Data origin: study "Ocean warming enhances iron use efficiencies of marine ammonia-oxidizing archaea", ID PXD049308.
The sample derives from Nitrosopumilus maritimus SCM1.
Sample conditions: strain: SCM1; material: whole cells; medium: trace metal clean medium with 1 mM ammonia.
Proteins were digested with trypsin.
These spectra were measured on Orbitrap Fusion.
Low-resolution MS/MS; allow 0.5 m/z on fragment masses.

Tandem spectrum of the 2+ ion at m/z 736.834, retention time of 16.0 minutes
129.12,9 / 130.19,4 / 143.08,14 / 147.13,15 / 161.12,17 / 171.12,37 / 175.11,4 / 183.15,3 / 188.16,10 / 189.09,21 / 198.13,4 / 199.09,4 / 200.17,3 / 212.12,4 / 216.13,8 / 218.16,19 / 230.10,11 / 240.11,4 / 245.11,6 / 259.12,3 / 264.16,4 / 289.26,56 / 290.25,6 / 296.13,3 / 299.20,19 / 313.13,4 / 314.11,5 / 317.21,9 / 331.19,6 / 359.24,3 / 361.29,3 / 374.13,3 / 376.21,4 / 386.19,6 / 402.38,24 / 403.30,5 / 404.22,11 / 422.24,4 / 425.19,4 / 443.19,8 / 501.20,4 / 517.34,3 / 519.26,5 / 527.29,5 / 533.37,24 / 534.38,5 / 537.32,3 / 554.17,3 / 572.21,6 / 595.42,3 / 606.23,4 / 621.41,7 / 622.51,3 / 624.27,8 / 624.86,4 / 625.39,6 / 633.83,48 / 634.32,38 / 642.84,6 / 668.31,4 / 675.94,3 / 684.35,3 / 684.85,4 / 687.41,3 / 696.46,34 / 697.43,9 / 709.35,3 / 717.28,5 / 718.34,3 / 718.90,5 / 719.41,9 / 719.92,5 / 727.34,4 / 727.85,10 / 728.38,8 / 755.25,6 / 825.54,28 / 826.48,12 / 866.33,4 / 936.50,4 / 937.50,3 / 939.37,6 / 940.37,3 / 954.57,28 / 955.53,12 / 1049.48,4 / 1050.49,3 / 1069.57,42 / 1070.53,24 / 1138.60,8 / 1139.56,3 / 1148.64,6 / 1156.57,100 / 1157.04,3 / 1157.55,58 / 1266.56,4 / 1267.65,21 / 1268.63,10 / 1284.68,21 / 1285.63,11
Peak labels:
- y1, 147.13
- y2, 218.16
- y4, 402.38
- y5, 533.37
- y6, 696.46
- y7, 825.54
- y8, 954.57
- y9, 1069.57
- y10, 1156.57
- y11, 1284.68
- y11 2+, 642.84
- b2, 189.09
- b3, 317.21
- b4, 404.22
- b5, 519.26
- y1-H2O, 129.12
- y8-H2O, 936.50
- y10-H2O, 1138.60
- y11-H2O, 1266.56
- y11-NH3, 1267.65
- y11-H2O 2+, 633.83
- b2-H2O, 171.12
- b3-H2O, 299.20
- b4-H2O, 386.19
- b5-H2O, 501.20
- a2, 161.12
- a4, 376.21
- y3 or a3, 289.26
- parent-H2O 2+, 727.85
- y4 13C, 403.30
- y5 13C, 534.38
- y6 13C, 697.43
- y7 13C, 826.48
- y8 13C, 955.53
- y9 13C, 1070.53
- y11-NH3 13C, 1268.63
- y11 13C, 1285.63
Proposed sequence: STQSDEEYMIAAK
Confidence: 99%
Could also be: none
Calculated mass: 1471.6501 Da
Intensity explained: 65%
Bond coverage: 10 of 12
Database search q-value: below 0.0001
Protein match: Pyruvate carboxyltransferase (Nmar_0140, A9A1R9)
Position in protein: 61-73
Organism: Nitrosopumilus maritimus
Precursor neutral mass: 1471.653 Da
Order not fixed by the main ion series: S1-T2, I10-A11